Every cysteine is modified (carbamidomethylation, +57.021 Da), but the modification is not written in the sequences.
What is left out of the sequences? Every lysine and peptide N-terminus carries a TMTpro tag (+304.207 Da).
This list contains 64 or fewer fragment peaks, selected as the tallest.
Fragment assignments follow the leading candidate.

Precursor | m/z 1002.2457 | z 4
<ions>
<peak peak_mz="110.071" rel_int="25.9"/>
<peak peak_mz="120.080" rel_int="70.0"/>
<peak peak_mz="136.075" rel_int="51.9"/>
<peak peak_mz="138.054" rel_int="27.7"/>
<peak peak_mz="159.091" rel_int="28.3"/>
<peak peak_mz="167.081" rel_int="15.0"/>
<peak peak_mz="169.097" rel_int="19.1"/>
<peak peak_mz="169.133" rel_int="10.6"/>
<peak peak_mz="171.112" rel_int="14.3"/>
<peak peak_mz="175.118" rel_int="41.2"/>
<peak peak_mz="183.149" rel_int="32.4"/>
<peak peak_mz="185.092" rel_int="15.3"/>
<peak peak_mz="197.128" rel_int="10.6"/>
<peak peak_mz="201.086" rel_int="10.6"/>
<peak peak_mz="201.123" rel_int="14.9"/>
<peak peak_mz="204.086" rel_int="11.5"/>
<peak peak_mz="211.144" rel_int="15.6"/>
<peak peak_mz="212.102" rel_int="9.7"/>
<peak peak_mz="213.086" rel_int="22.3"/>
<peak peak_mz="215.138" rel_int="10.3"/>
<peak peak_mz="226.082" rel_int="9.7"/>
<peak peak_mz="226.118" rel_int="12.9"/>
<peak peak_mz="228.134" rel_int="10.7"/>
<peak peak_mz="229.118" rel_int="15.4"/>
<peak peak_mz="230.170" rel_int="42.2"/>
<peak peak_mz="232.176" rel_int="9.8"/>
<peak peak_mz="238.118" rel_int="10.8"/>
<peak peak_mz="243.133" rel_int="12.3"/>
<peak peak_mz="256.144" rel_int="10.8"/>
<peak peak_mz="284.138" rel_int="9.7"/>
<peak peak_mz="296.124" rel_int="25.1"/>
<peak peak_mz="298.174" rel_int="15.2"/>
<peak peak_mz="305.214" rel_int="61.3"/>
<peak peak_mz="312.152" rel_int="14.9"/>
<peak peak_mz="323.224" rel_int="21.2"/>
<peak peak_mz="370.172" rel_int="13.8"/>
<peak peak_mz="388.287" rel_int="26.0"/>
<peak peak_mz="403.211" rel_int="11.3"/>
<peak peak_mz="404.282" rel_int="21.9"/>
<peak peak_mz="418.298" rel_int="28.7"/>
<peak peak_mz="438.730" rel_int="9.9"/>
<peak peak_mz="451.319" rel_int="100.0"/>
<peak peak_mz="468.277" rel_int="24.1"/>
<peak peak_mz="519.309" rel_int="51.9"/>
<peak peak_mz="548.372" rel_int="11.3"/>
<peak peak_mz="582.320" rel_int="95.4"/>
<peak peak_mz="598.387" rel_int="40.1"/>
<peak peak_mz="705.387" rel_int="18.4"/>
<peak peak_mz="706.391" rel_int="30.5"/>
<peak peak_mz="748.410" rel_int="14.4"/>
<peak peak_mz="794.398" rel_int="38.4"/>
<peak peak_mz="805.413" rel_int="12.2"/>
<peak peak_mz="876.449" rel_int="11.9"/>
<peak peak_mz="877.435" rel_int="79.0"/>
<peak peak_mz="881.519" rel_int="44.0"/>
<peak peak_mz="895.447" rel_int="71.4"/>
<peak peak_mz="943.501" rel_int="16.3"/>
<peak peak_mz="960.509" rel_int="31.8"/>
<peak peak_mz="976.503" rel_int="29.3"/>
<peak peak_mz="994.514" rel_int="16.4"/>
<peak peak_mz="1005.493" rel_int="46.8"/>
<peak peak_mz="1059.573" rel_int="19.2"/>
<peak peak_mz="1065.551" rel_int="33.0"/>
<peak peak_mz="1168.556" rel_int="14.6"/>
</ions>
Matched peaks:
ion	m/z
y1 +K	451.32
y2 +F	598.39
y4 +PW	881.52
b1 +Y	468.28
b2 +N	582.32
b4 +PD	794.40
b5 +T	895.45
b6 +V	994.51
b7 +A	1065.55
b5-18	877.44
b6-18	976.50
internal PS-18	167.08
internal VP-28	169.13
internal VA	171.11
internal PI-28	183.15
internal PS	185.09
internal VP	197.13
internal TV	201.12
internal PI	211.14
internal NP	212.10
internal PD	213.09
internal LE-28	215.14
internal LE	243.13
internal PW-28	256.14
internal PW	284.14
internal PIS	298.17
internal PSAN	370.17
imm(F)	120.08
imm(Y)	136.08
imm(W)	159.09
cleaved tag	305.21
Candidates: {"YNPDTVAFVPISGWNGDNMLEPSANMPWFK": "strong, 90%"}
Mods: only the fixed ones
Elemental formula: C172[13C]14H271N39[15N]4O51S2
Calculated mass: 4004.9727 Da
Intensity explained: 60%
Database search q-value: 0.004
Protein's organism: Mus musculus
Neutral mass: 4004.954 Da
Termini: one end was not made by the enzyme
Order not fixed by the main ion series: P3-D4, F8-M26, P27-W28

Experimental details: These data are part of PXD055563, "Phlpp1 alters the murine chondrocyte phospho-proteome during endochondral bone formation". Organism: Mus musculus. Sample conditions: material: chondrocytes; extract: total protein (unenriched); fraction: 09. The digesting enzyme was trypsin. Spectrometer: Orbitrap Fusion Lumos.